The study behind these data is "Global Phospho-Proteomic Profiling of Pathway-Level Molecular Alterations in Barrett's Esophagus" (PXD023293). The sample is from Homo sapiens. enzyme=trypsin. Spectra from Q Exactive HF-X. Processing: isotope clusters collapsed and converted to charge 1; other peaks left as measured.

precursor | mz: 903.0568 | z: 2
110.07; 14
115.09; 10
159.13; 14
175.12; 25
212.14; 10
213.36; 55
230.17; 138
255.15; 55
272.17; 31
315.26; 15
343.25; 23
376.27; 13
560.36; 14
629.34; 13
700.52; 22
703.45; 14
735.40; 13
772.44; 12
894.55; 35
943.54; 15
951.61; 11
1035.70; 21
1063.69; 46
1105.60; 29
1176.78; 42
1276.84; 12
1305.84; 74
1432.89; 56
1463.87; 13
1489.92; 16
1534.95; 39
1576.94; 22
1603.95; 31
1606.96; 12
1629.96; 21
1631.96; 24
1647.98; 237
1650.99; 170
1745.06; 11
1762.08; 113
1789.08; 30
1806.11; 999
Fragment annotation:
- y(1), 175.12
- whole tag, 230.17
- y(2)-NH3, 255.15
- y(2), 272.17
- a(1), 315.26
- b(1), 343.25
- y(5), 629.34
- b(2), 700.52
- a(5), 1035.70
- b(5), 1063.69
- y(9), 1105.60
- b(6), 1176.78
- b(8), 1432.89
Leading candidate: [TMT6plex]-LK[TMT6plex]YSILQQTPR - very strong
Monoisotopic mass: 1804.0976 Da; Mass error: +0.8 ppm; Explained intensity: 20%; Backbone bonds with an ion: 7 of 10; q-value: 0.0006; From protein: Desmocollin-3 (DSC3, Q14574); Location: 280-290; Species: Homo sapiens; Observed mass: 1804.099 Da